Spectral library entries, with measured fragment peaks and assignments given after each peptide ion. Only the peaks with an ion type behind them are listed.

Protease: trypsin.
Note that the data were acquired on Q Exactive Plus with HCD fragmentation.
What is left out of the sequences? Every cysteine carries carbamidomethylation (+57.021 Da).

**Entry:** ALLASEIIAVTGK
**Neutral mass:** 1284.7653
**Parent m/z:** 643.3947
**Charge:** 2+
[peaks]
(102.05, 36) [imm. E]
(129.10, 57) [y1-H2O]
(147.11, 33) [y1]
(157.13, 88) [a2]
(185.13, 100) [b2]
(187.11, 22) [y2-NH3]
(298.21, 38) [b3]
(305.18, 26) [y3]
(329.18, 26) [int(AVTG)]
(475.29, 22) [y5]
(588.37, 20) [y6]
(701.45, 27) [y7]
(917.53, 42) [y9]
(988.57, 36) [y10]
$$$$
Probability correct: 0.90

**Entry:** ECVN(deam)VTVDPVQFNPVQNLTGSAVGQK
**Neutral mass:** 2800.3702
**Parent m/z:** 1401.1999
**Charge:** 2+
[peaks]
(272.07, 34) [b2-H2O]
(290.08, 27) [b2]
(298.14, 20) [int(N(deam)VT-H2O)]
(316.15, 13) [int(N(deam)VT)]
(325.18, 23) [int(PVQ)]
(332.19, 46) [y3]
(371.14, 25) [b3-H2O]
(375.13, 21) [int(CVN(deam))]
(389.14, 15) [b3]
(431.26, 18) [y4]
(486.16, 56) [b4-H2O]
(502.30, 16) [y5]
(504.17, 34) [b4]
(575.25, 18) [a5]
(585.23, 16) [b5-H2O]
(586.30, 14) [int(PVQFN)]
(589.33, 15) [y6]
(603.24, 34) [b5]
(646.35, 44) [y7]
(686.27, 42) [b6-H2O]
(704.28, 19) [b6]
(747.39, 45) [y8]
(785.34, 19) [b7-H2O]
(860.48, 22) [y9]
(974.52, 39) [y10]
(1085.55, 16) [y11-NH3]
(1102.58, 27) [y11]
(1298.70, 100) [y13]
(1412.74, 44) [y14]
(1559.81, 35) [y15]
(1670.85, 16) [y16-NH3]
(1687.87, 24) [y16]
(1866.97, 15) [y18-NH3]
(1883.99, 82) [y18]
(1999.02, 39) [y19]
(2199.14, 14) [y21]
$$$$
Probability correct: 0.99

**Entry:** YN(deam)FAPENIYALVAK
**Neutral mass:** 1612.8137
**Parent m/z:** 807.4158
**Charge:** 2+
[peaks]
(120.08, 100) [imm. F]
(129.10, 13) [y1-H2O]
(136.08, 59) [imm. Y]
(147.11, 11) [y1]
(191.12, 10) [int(FA-CO)]
(199.11, 10) [int(PE-CO)]
(201.12, 6) [y2-NH3]
(218.15, 13) [y2]
(219.11, 7) [int(FA)]
(227.10, 16) [int(PE)]
(235.11, 9) [int(YA)]
(251.10, 18) [a2]
(263.10, 12) [int(N(deam)F)]
(279.10, 80) [b2]
(317.22, 9) [y3]
(334.14, 7) [int(N(deam)FA)]
(341.14, 18) [int(PEN)]
(426.16, 50) [b3]
(430.30, 9) [y4]
(454.23, 18) [int(PENI)]
(501.34, 12) [y5]
(559.31, 29) [y10²⁺]
(617.29, 9) [int(PENIY)]
(664.40, 19) [y6]
(688.33, 19) [int(PENIYA)]
(777.49, 6) [y7]
(891.53, 18) [y8]
(1020.57, 10) [y9]
(1117.62, 87) [y10]
(1188.66, 12) [y11]
$$$$
Probability correct: 0.98

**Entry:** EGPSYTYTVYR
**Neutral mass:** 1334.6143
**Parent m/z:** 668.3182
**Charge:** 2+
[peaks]
(136.08, 28) [imm. Y]
(175.12, 29) [y1]
(256.13, 23) [a3]
(321.15, 10) [y2-NH3]
(338.18, 13) [y2]
(353.14, 15) [b4-H2O]
(371.15, 22) [b4]
(437.25, 10) [y3]
(538.30, 30) [y4]
(701.36, 56) [y5]
(802.41, 100) [y6]
(965.47, 74) [y7]
$$$$
Probability correct: 0.99

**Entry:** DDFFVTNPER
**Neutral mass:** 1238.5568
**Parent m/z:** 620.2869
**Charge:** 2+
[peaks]
(102.06, 7) [imm. E]
(120.08, 100) [imm. F]
(173.13, 10) [int(VT-CO)]
(175.12, 23) [y1]
(201.12, 20) [int(VT)]
(219.15, 13) [int(FV-CO)]
(231.06, 20) [b2]
(247.14, 9) [int(FV)]
(267.15, 10) [int(FF-CO)]
(295.14, 9) [int(FF)]
(378.13, 18) [b3]
(384.18, 8) [y3-NH3]
(401.21, 13) [y3]
(515.26, 12) [y4]
(616.30, 55) [y5]
(715.37, 55) [y6]
(862.44, 33) [y7]
$$$$
Probability correct: 0.99